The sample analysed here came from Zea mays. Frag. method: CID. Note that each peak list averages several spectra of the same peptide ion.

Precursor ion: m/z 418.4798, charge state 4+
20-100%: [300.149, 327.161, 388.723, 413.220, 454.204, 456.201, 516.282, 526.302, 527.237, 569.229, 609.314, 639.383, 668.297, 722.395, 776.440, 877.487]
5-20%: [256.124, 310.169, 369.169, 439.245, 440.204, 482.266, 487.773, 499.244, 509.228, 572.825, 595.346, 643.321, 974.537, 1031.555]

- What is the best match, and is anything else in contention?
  {"SPAAEALGPTHLLHTR": "99%"}

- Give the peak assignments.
  y3 = 413.220; y4 = 526.302; y5 = 639.383; y6 = 776.440; y6^2+ = 388.723; y7 = 877.487; y7^2+ = 439.245; y8 = 974.537; y8^2+ = 487.773; y9 = 1031.555; y9^2+ = 516.282; y10^2+ = 572.825; b3 = 256.124; b4 = 327.161; b5 = 456.201; b6 = 527.237; b6-H2O = 509.228; a6 = 499.244; PAAE internal = 369.169; PAAEA internal = 440.204

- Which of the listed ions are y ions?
  y3, y4, y5, y6, y7, y8, y9 and y10.

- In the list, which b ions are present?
  b3, b4, b5 and b6.

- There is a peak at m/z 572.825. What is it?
  The peak at m/z 572.825 comes from y10^2+, that is, the last 10 residues (LGPTHLLHTR), charge 2+.